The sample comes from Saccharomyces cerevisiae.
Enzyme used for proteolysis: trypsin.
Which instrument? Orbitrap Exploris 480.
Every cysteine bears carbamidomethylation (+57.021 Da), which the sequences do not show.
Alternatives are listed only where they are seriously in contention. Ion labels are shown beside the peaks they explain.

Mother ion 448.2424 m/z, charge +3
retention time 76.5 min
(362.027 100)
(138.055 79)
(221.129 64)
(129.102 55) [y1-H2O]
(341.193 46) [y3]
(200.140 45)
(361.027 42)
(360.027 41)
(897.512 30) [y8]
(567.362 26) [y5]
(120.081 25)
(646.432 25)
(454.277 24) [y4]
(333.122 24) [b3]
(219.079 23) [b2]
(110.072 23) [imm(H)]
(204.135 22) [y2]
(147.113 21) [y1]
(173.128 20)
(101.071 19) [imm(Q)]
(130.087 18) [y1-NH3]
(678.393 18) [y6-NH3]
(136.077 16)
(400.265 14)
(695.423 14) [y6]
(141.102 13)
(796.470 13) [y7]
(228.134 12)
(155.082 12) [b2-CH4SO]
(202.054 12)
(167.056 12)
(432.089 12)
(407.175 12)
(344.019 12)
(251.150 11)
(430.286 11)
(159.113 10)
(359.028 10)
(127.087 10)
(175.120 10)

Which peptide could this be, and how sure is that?
AM(ox)NITTQLLHGK
Certainty: 99%

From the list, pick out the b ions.
b2 and b3.

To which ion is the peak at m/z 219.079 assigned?
m/z 219.079 corresponds to b2, i.e. the first 2 residues (AM), charge 1+.

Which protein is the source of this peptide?
Large ribosomal subunit protein uL23m (MRP20, P32387), residues 130 to 141.

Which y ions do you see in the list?
y1, y2, y3, y4, y5, y6, y7 and y8.